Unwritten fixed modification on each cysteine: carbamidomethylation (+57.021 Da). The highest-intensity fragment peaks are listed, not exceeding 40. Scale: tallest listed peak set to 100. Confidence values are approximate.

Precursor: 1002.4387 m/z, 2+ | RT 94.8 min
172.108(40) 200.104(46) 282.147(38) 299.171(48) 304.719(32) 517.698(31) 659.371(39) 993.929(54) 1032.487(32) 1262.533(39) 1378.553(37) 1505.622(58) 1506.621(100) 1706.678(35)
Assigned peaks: 659.371 is y5 | 1032.487 is y8 | 1262.533 is y10 | 1505.622 is y13 | 200.104 is b2 | 299.171 is b3 | 282.147 is b3-NH3 | 172.108 is a2 | 993.929 is p-NH3(2+) | 1506.621 is y13+i
Best match: QAVAEGADDDEEDLEEIR
Match confidence: 90%
Also possible: none in contention
Mods: none; Mass error: +1.3 ppm; Matched intensity: 78%; Bond coverage: 6 of 17; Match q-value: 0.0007

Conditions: The digestion used trypsin. Acquisition instrument: Q Exactive.